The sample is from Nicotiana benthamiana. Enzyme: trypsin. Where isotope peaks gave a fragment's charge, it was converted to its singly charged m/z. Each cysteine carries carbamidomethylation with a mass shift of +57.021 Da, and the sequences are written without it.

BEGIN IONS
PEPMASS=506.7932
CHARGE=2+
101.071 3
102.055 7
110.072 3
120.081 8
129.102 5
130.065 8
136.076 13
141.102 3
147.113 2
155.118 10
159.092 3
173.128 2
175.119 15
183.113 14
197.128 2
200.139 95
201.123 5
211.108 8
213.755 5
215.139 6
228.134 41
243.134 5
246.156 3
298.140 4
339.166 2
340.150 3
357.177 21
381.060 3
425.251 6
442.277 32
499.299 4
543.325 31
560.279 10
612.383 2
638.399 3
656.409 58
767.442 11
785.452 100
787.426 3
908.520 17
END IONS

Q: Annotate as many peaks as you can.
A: y1+ +R at 175.119, y4+ +PAV at 442.277, y5+ +T at 543.325, y6+ +L at 656.409, y7+ +E at 785.452, b2+ +NL at 228.134, b3+ +E at 357.177, y4-NH3+ at 425.251, y6-H2O+ at 638.399, y7-H2O+ at 767.442, b2-NH3+ at 211.108, b3-H2O+ at 339.166, b3-NH3+ at 340.150, a2+ at 200.139, int. LT-H2O at 197.128, int. LT at 215.139, int. LE at 243.134, immonium E at 102.055

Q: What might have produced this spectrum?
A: NLELTPAVR
Match probability: 0.99

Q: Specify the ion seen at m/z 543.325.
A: m/z 543.325 is assigned as y5+, that is, the last 5 residues (TPAVR), charge 1+.

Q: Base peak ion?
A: The ion y7+ accounts for m/z 785.452: the last 7 residues (ELTPAVR), charge 1+.

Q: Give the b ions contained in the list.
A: b2 and b3.